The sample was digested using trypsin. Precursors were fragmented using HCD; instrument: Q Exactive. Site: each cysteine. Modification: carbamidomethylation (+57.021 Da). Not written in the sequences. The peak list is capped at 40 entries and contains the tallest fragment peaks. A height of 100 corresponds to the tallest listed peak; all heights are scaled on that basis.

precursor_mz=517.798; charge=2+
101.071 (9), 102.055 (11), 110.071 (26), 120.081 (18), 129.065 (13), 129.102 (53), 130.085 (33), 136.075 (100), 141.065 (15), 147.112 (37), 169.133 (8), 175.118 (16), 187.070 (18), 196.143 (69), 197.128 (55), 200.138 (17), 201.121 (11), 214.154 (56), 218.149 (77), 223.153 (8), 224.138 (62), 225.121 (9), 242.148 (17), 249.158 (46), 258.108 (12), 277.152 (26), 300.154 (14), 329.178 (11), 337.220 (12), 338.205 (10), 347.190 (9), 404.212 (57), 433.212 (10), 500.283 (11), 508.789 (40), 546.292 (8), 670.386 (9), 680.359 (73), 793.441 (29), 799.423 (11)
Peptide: QLIYLGEAK (confidence 0.99)
Modifications: none
Molecular formula: C48H79N11O14
Matched intensity: 78%
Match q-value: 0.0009
Ions assigned: 147.112 [y1+]; 218.149 [y2+]; 347.190 [y3+]; 404.212 [y4+]; 680.359 [y6+]; 793.441 [y7+]; 242.148 [b2+]; 129.102 [y1-H2O+]; 130.085 [y1-NH3+]; 200.138 [y2-H2O+]; 201.121 [y2-NH3+]; 329.178 [y3-H2O+]; 224.138 [b2-H2O+]; 225.121 [b2-NH3+]; 337.220 [b3-H2O+]; 338.205 [b3-NH3+]; 500.283 [b4-H2O+]; 670.386 [b6-H2O+]; 799.423 [b7-H2O+]; 101.071 [a1+]; 214.154 [a2+]; 508.789 [prec-H2O++]; 187.070 [int(GE)]; 249.158 [int(IY-CO)]; 258.108 [int(GEA)]; 277.152 [int(IY)]; 300.154 [int(LGE)]; 102.055 [imm. E]; 136.075 [imm. Y]